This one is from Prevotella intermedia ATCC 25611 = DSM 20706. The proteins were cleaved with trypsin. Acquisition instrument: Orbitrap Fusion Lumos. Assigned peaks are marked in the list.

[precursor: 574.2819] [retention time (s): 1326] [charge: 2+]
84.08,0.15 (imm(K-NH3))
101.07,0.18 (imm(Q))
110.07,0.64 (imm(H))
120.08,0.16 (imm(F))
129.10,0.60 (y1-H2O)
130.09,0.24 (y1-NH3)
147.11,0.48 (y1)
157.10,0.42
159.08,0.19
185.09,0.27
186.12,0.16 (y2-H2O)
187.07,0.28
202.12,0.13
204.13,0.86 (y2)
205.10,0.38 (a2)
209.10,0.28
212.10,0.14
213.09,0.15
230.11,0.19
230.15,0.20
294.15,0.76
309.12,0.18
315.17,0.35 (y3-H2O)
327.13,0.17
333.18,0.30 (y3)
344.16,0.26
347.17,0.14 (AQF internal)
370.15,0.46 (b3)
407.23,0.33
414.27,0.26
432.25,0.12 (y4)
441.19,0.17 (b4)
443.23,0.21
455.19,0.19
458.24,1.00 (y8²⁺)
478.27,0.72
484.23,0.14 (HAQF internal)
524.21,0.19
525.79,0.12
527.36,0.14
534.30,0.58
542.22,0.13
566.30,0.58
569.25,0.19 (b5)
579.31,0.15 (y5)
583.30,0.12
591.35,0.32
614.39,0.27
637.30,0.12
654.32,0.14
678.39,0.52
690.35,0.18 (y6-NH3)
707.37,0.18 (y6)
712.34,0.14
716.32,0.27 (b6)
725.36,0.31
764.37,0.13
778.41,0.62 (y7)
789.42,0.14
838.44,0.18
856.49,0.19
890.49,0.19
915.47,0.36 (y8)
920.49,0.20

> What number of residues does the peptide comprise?
Residue count: 10.

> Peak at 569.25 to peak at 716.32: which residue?
Between the peaks lies a gap of 147.07, matching phenylalanine (F), for which the residue mass is 147.07.

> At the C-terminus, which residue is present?
Lysine (K)

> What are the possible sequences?
TMHAQFVEGK (99%)

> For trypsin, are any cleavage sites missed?
None present.

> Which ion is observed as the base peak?
The peak at m/z 458.24 is the ion y8²⁺, which here means the last 8 residues (HAQFVEGK), charge 2+.